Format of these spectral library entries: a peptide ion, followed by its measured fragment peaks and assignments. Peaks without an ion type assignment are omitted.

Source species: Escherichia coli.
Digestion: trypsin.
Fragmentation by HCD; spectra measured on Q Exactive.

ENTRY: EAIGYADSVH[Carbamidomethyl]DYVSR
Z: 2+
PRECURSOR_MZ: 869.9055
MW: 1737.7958
         m/z    INTENSITY   annotation
    136.0755           57        imm Y
    173.0918           55           a2
    175.1187           26           y1
    183.0761           31       b2-H2O
    193.0967           27 GY-CO internal
    201.0866          100           b2
    221.0914           25  GY internal
    245.1239           10       y2-NH3
    262.1503           28           y2
    292.1288           10 GYA internal
    296.1598           35       b3-H2O
    310.1131           11 H[Carbamidomethyl]D internal
    314.1703           11           b3
    350.1332           12 YAD internal
    353.1811           28       b4-H2O
    361.2190           17           y3
    371.1914           14           b4
    510.2485           20         y8²⁺
    524.2817           98           y4
    567.7618           17         y9²⁺
    603.2803           23        y10²⁺
    639.3083           49           y5
    684.8113           19        y11²⁺
    713.3222           45        y12²⁺
    769.8639           20        y13²⁺
    833.3879           78           y6
    860.8989           13 precursor-H2O²⁺
    932.4577           21           y7
   1019.4882           71           y8
   1134.5167           59           y9
   1205.5530           79          y10
   1368.6145           25          y11
   1425.6389           71          y12
Estimated probability: 0.90